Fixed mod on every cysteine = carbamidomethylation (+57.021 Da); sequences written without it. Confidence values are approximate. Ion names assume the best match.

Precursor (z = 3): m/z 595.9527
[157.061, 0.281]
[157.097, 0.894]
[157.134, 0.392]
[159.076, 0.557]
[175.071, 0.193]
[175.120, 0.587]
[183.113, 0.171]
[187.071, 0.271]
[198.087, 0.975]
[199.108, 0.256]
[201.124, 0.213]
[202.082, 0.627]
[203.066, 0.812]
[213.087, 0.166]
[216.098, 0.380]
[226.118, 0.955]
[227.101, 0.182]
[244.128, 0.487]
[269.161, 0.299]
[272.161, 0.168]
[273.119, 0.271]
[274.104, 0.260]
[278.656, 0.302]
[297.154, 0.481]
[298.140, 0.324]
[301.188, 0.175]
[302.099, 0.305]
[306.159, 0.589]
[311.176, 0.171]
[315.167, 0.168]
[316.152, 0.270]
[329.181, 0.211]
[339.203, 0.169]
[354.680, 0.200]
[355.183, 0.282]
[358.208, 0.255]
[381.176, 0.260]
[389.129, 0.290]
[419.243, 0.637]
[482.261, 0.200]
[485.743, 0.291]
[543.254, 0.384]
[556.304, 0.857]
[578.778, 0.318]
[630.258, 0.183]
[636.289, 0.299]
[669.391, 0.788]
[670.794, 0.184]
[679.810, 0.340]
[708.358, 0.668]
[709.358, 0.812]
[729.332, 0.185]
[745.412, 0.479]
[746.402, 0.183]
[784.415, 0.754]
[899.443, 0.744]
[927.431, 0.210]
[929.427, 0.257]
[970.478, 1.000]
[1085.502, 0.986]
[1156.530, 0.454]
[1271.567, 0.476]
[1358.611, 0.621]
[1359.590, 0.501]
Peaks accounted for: 157.097 = b2; 159.076 = int. SA; 175.071 = int. SD-CO; 175.120 = y1; 183.113 = int. LS-H2O; 187.071 = int. DA; 198.087 = int. GSA-H2O; 201.124 = int. LS; 203.066 = int. SD; 216.098 = int. GSA; 226.118 = b3-H2O; 244.128 = b3; 272.161 = int. SAL; 274.104 = int. SDA; 278.656 = y4 2+; 297.154 = b4-H2O; 298.140 = int. LSD-H2O; 302.099 = int. DAD; 306.159 = y2; 315.167 = b4; 316.152 = int. LSD; 329.181 = int. GSAL; 389.129 = int. SDAD; 419.243 = y3; 485.743 = y8 2+; 543.254 = y9 2+; 556.304 = y4; 578.778 = y10 2+; 636.289 = y11 2+; 669.391 = y5; 670.794 = y12-H2O 2+; 679.810 = y12 2+; 784.415 = y6; 899.443 = y7; 970.478 = y8; 1085.502 = y9; 1156.530 = y10; 1271.567 = y11; 1358.611 = y12
First choice: VGSALSDADADDLHLMR 0.99
Mods: none
Elemental formula: C73H120N22O28S
Calculated mass: 1784.8363 Da
Error: -0.0 ppm
Share of listed intensity explained: 71%
Backbone bonds with an ion: 15 of 16
Residues whose order the peaks leave open: V1-G2

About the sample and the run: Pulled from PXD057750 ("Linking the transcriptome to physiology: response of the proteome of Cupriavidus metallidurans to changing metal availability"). Sample origin: Cupriavidus metallidurans CH34. Peptides were produced with trypsin as the protease. How were the spectra acquired? On Orbitrap Exploris 480, using HCD.